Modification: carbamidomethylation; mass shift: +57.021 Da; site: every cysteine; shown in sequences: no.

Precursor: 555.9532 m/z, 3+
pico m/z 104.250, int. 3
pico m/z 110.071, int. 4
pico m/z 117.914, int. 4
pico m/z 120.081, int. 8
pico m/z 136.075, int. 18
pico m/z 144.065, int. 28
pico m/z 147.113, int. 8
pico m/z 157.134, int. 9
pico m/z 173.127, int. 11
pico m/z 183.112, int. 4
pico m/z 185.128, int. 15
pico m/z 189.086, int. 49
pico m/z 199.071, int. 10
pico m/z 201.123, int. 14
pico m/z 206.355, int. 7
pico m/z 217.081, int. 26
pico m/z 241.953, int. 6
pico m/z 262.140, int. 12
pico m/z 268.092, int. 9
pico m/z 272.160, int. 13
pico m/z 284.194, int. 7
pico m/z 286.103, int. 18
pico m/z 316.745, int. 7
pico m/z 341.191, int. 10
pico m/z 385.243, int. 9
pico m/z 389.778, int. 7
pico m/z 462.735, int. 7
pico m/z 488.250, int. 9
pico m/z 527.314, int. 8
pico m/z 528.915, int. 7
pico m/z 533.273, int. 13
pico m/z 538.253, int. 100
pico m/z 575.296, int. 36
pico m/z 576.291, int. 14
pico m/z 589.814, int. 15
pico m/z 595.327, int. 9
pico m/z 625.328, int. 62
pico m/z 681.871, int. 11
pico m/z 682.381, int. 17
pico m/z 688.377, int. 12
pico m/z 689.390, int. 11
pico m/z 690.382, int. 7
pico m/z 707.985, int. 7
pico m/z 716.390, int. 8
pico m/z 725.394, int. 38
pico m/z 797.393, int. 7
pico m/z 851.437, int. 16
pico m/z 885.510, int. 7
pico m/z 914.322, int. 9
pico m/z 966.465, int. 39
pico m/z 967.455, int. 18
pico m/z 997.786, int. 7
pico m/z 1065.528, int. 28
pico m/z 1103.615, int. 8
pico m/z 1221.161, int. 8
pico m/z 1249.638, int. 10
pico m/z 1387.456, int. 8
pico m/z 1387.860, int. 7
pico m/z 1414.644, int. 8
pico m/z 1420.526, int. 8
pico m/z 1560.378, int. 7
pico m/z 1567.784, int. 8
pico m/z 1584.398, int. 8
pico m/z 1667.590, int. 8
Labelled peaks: imm(H) at 110.071; imm(F) at 120.081; imm(Y) at 136.075; y1 at 147.113; int. LA-CO at 157.134; int. SL-CO at 173.127; int. SL-H2O at 183.112; int. LA at 185.128; a2 at 189.086; b2-H2O at 199.071; int. SL at 201.123; b2 at 217.081; int. SLA at 272.160; int. ALV at 284.194; b3-H2O at 286.103; y3 at 341.191; int. SLAL at 385.243; y9++ at 533.273; y5 at 575.296; y10++ at 589.814; y11++ at 625.328; y12++ at 681.871; b7-H2O at 682.381; y6 at 688.377; y13-H2O++ at 716.390; y13++ at 725.394; b8-H2O at 797.393; y7 at 851.437; y8 at 966.465; y9 at 1065.528; y11 at 1249.638
Ranked matches: {"DTSLALVDYISFHGK": "near certain"}
Theoretical neutral mass: 1664.8410 Da | Mass error: -1.9 ppm | Explained intensity: 59% | Backbone bonds with an ion: 11 of 14 | Observed mass: 1664.838 Da

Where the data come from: Sample conditions: run type: standard. Fragmentation type: HCD. Sample: chemically synthesised peptides.